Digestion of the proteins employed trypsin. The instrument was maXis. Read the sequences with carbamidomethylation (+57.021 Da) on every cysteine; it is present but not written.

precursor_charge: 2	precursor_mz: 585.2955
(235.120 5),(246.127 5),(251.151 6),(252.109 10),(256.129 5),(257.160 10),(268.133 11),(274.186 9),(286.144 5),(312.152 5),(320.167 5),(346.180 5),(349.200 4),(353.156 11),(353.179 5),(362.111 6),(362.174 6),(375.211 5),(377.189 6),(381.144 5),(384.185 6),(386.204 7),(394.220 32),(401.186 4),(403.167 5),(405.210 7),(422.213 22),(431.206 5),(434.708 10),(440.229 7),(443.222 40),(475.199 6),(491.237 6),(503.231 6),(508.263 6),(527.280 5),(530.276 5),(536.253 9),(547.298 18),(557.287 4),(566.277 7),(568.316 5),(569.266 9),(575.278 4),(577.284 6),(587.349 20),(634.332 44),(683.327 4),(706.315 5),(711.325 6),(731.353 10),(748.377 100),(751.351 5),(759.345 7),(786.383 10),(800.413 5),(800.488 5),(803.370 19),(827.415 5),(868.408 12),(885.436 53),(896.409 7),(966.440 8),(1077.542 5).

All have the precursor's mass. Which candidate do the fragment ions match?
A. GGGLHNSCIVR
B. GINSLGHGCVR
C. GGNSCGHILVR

A; GGGLHNSCIVR.

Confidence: 99%
Labelled peaks: 748.377 y6; 885.436 y7; 634.332 y5; 443.222 y7²⁺; 394.220 a5; 422.213 b5; 547.298 y4; 868.408 y7-NH3; 434.708 y7-NH3²⁺; 252.109 int HN; 731.353 y6-NH3; 257.160 y2-NH3; 536.253 b6; 274.186 y2; 896.409 b9; 251.151 int LH; 508.263 a6; 475.199 int NSCI; 362.111 int NSC; 312.152 b7²⁺; 530.276 y4-NH3